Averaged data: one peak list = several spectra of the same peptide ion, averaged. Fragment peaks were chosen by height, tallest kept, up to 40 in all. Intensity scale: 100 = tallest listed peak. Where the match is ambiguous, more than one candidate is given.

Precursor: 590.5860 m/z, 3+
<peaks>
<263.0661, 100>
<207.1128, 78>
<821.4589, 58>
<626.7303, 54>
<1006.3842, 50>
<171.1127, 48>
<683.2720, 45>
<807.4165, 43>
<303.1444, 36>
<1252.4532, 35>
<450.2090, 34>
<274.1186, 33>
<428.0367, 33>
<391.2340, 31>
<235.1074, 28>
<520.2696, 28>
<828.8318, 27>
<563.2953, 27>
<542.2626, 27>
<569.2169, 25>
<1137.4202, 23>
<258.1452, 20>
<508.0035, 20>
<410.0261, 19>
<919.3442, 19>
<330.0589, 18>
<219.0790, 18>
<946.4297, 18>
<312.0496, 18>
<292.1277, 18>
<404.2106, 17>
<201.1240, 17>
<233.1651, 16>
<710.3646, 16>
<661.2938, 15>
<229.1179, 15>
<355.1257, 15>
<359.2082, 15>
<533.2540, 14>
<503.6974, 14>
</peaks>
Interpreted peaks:
y2 303.1444
y8 1006.3842
y8^2 503.6974
y9 1137.4202
y9^2 569.2169
y10 1252.4532
y10^2 626.7303
y11^2 683.2720
y14^2 828.8318
b2 171.1127
b3 258.1452
internal GSF-18 274.1186
internal GSF 292.1277
Ranking:
1) LGSFLDMSDDDRDFH (99%)
PTMs: none | Formula: C75H108N20O28S | Calculated monoisotopic mass: 1768.7363 Da | Explained intensity: 36% | Cleavages seen: 8 of 14 | Protein match: Oxidoreductase UcpA (ucpA, P37440) | Residues: 95-109 | Order not shown by the fragments: S8-D13, F14-H15

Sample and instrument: Sampled organism(s): Escherichia coli. Peptides were fragmented with HCD.